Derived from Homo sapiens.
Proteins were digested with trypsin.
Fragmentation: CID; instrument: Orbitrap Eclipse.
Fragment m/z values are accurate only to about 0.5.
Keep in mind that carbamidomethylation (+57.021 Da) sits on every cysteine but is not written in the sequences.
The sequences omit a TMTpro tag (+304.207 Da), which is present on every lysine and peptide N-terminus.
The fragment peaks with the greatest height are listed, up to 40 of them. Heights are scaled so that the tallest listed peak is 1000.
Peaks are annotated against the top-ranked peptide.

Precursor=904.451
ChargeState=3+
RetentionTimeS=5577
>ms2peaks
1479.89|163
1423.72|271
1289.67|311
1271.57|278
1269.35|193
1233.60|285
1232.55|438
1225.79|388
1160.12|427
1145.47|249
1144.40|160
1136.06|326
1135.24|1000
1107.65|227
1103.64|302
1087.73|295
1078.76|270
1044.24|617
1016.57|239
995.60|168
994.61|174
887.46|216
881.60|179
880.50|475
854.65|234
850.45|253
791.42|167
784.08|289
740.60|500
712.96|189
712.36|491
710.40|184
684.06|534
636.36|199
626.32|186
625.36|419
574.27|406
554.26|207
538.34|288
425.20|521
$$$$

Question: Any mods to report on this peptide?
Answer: No reportable modification.

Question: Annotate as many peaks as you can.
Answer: {"425.20": "y3 +YSR", "538.34": "y4 +I", "625.36": "y5 +S", "887.46": "y7 +DF", "1016.57": "y8 +E", "1145.47": "y9 +E", "1232.55": "y10 +S", "710.40": "b3 +ELY", "880.50": "b5 +GI", "994.61": "b6 +N", "1107.65": "b7 +L", "684.06": "b10++ +SDG", "1479.89": "b11 +L", "740.60": "b11++", "784.08": "b12++ +S", "1044.24": "b16++", "1087.73": "b17++ +S", "1144.40": "b18++ +I", "1225.79": "b19++ +Y", "1269.35": "b20++ +S", "850.45": "y15-H2O++", "1078.76": "b17-H2O++", "1135.24": "b18-H2O++", "626.32": "y5 isotope", "881.60": "b5 isotope", "1233.60": "y10 isotope"}

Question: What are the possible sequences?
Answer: ELYGINLSDGLSEEDFSIYSR, 0.99

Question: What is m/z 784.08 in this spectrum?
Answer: At m/z 784.08 the ion is b12++, which denotes the first 12 residues (ELYGINLSDGLS), charge 2+.

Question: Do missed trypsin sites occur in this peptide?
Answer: No missed sites.